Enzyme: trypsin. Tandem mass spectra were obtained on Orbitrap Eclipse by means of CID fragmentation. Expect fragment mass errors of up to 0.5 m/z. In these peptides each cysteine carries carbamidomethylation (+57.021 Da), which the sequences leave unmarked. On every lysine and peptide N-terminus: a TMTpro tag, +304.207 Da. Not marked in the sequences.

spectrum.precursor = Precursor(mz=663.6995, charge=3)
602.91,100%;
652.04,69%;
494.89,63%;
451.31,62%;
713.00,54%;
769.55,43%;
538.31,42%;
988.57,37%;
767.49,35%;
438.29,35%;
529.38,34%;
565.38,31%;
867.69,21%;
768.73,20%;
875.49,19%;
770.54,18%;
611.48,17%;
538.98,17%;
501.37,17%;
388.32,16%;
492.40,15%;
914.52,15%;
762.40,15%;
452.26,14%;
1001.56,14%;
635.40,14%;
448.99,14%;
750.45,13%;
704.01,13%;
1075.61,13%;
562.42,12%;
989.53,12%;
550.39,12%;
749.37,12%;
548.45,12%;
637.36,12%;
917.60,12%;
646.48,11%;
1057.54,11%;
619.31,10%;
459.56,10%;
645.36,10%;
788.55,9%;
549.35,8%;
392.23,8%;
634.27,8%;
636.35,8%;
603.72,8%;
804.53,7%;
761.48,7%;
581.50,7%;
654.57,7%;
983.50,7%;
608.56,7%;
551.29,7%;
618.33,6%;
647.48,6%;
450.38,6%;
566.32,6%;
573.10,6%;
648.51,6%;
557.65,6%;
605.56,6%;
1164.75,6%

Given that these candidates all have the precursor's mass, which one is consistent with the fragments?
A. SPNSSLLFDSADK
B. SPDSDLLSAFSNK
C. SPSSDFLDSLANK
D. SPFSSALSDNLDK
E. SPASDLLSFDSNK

Best fit: E
b and y ions that find a matching peak: 7 for A, 5 for B, 6 for C, 6 for D and 15 for E.

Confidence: secure
Interpreted peaks:
  392.23 b1+
  438.29 b6++
  451.31 y1+
  452.26 y1+ M+1
  492.40 y6-H2O++
  494.89 b7++
  501.37 y6++
  529.38 b8-H2O++
  538.31 b8++
  565.38 y2+
  566.32 y2+ M+1
  602.91 b9-H2O++
  635.40 y3-NH3+
  704.01 b11-H2O++
  713.00 b11++
  750.45 y4-NH3+
  762.40 b5+
  767.49 y4+
  875.49 b6+
  914.52 y5+
  983.50 y6-H2O+
  988.57 b7+
  989.53 b7+ M+1
  1001.56 y6+
  1075.61 b8+